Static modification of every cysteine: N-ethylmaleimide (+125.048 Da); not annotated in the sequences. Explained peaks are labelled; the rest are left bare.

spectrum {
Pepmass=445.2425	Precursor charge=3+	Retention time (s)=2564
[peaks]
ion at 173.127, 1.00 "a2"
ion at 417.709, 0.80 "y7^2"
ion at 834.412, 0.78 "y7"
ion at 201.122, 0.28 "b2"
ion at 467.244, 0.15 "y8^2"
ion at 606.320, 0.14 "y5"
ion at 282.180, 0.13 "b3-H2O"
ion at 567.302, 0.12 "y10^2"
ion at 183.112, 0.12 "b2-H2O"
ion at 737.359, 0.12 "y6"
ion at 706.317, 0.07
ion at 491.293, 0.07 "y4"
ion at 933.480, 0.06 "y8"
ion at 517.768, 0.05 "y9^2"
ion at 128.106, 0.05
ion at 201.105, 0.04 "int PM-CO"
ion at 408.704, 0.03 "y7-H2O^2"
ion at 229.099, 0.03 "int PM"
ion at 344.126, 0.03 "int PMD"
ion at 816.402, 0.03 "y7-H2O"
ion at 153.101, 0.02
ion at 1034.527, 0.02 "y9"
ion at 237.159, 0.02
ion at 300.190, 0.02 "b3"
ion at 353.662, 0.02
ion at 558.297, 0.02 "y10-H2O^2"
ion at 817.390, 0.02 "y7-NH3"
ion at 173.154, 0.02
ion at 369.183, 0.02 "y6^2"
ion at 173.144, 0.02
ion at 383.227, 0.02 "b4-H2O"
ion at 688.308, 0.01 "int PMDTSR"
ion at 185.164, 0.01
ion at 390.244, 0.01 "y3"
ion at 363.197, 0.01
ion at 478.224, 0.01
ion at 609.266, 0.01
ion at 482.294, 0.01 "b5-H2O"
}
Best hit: SIVTVPMDTSRK
Posterior probability: 99%
Other contenders: none found
PTMs: none
Elemental formula: C56H100N16O19S
Error: -1.1 ppm
Share of listed intensity explained: 94%
Bond coverage: 8 of 11
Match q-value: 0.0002
Precursor neutral mass: 1332.706 Da
Order not fixed by the main ion series: S1-I2, S10-K12

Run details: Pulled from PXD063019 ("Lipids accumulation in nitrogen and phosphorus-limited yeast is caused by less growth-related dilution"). Species listed for the study: Yarrowia lipolytica and Rhodotorula toruloides. Conditions of this sample: strain: IFO0880; material: cells; method: label-free data-dependent acquisition, Orbitrap Fusion Lumos. Cleaved with trypsin. The peptide ions were fragmented by HCD.